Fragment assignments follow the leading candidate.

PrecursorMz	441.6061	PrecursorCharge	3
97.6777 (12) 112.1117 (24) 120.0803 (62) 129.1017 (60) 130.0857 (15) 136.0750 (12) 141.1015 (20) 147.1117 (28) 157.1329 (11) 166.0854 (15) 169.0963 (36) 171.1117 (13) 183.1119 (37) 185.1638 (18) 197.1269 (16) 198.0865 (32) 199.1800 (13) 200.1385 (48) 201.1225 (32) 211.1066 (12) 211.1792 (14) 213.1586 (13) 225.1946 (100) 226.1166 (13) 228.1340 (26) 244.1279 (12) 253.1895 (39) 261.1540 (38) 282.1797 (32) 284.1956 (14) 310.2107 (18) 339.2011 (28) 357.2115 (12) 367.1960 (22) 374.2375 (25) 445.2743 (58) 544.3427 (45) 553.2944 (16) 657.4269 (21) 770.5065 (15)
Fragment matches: y1-H2O (129.1017) | y4 (445.2743) | y5 (544.3427) | y2 (261.1540) | a2 (201.1225) | int. PAL (282.1797) | y1 (147.1117) | y3 (374.2375) | b4-H2O (367.1960) | y6 (657.4269) | b6 (553.2944) | y7 (770.5065) | y1-NH3 (130.0857) | int. LVA (284.1956) | y2-NH3 (244.1279) | b2-H2O (211.1066) | y3-NH3 (357.2115)
Sequence: Q(deam)VGVPALLVALNK, probability 0.85
PTMs: deamidation on Q1
Chemical formula: C61H107N15O17
Calculated monoisotopic mass: 1321.7969 Da
Intensity explained: 42%
Cleavages seen: 7 of 12
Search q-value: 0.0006
Measured neutral mass: 1321.796 Da
Order not shown by the fragments: Q1-A6

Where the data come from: Protease used: trypsin. Precursors were fragmented using HCD; instrument: Q Exactive Plus.